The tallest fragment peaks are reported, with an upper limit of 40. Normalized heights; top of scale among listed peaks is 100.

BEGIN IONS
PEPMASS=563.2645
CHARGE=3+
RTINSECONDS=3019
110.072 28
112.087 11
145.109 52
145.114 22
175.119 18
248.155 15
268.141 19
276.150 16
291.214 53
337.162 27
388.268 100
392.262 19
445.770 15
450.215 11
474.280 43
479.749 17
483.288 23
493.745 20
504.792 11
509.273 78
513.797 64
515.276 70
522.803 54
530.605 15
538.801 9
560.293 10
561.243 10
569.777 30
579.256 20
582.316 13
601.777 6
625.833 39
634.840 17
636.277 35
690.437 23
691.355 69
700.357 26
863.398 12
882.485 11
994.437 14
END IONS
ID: [iTRAQ4plex]-MSSEGPPRM[Oxidation]S[Phospho]PK[iTRAQ4plex], probability 0.99
Mods: an iTRAQ 4-plex tag on the N-terminus, oxidation on M9, phosphorylation on S10 and an iTRAQ 4-plex tag on K12
Elemental formula: C61[13C]6H115N18[15N]2O24PS2
Precursor mass error: +0.2 ppm
Intensity explained: 32%
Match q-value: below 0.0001
Protein: Ataxin-2 (Atxn2, O70305)
Location: 584-595
Neutral mass: 1686.772 Da
Assignments: 291.214 (y1); 388.268 (y2); 276.150 (b1); 450.215 (b3); 579.256 (b4); 636.277 (b5); 493.745 (b8++); 561.243 (b4-H2O); 601.777 (b10-H3PO4++); 248.155 (a1); 530.605 (precursor-H3PO4+++); 112.087 (Imm-R-NH3); 145.109 (cleaved tag)

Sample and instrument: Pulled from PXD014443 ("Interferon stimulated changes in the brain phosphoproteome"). Sample origin: Mus musculus. Proteolysis was carried out with trypsin. Acquired on Q Exactive.